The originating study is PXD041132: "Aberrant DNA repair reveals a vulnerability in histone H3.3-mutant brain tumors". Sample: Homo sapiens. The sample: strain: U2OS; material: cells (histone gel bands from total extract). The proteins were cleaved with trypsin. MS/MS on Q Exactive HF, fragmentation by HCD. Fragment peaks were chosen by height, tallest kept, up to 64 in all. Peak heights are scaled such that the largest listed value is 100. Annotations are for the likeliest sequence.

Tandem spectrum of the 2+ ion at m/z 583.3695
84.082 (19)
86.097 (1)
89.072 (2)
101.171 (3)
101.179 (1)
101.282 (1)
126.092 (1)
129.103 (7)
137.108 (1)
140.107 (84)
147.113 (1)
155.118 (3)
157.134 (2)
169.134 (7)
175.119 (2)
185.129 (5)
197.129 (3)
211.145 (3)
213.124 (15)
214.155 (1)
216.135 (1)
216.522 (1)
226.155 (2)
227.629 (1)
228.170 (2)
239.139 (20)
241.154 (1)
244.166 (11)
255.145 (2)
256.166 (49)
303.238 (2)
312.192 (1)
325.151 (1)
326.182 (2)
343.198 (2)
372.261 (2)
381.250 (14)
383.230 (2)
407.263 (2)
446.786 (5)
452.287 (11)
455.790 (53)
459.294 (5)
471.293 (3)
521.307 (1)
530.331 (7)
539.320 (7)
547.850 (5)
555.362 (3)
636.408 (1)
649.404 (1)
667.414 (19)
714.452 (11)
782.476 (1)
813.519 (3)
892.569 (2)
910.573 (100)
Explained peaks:
| m/z | ion |
|---|---|
| 84.082 | imm. K-17 |
| 129.103 | y1-18 |
| 147.113 | y1 |
| 169.134 | int(PV-28) |
| 197.129 | int(PV) |
| 216.135 | int(SK) |
| 226.155 | y2-18 |
| 228.170 | a2 |
| 239.139 | b2-17 |
| 244.166 | y2 |
| 256.166 | b2 |
| 343.198 | int(K[Propionyl]AS) |
| 372.261 | y3 |
| 381.250 | int(K[Propionyl]PV) |
| 407.263 | y7^2 |
| 446.786 | y8-18^2 |
| 452.287 | b4 |
| 455.790 | y8^2 |
| 459.294 | y4 |
| 471.293 | int(K[Propionyl]ASK) |
| 530.331 | y5 |
| 539.320 | int(PVK[Propionyl]AS) |
| 547.850 | y9^2 |
| 636.408 | b5 |
| 667.414 | int(PVK[Propionyl]ASK) |
| 714.452 | y6 |
| 813.519 | y7 |
| 892.569 | y8-18 |
| 910.573 | y8 |
Potential peptides:
  AK[Propionyl]PVK[Propionyl]ASKPK: 90%
PTMs: propionylation on K2 and propionylation on K5
Elemental formula: C54H96N14O14
Theoretical neutral mass: 1164.7230 Da
Bond coverage: 9 of 9
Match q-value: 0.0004
Protein: Histone H1.0 (H1-0, P07305)
Location: 165-174
Neutral mass: 1164.724 Da
Order taken from the database: none